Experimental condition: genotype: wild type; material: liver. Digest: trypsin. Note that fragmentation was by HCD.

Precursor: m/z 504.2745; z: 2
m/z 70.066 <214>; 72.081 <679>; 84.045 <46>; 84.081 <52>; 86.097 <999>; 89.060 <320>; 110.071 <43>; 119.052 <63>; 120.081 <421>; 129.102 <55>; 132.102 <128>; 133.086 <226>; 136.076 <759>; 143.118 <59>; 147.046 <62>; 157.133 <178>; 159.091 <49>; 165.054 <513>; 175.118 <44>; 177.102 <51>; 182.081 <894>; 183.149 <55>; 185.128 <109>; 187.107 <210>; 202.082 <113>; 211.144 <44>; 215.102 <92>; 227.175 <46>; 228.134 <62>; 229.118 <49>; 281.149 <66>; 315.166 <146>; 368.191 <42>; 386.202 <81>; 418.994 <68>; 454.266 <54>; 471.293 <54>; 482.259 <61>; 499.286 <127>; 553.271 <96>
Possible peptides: {"ALSNLIDVY": "99%"}
Modified residues: none; Formula: C46H74N10O15; Precursor error: +0.9 ppm; Bonds covered: 5 of 8; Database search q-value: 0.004; Specificity: one end was not made by the enzyme; Order taken from the database: A1-L2, S3-N4, I6-D7
Marked peaks: 86.097: imm. L/I; 182.081: y(1); 136.076: imm. Y; 72.081: imm. V; 187.107: int DV-CO; 157.133: a(2); 315.166: int LSN; 499.286: b(5); 202.082: int SN; 185.128: b(2); 215.102: int DV; 386.202: b(4); 281.149: y(2); 228.134: int NL; 482.259: b(5)-NH3; 471.293: a(5); 229.118: int ID; 227.175: int LI; 368.191: b(4)-H2O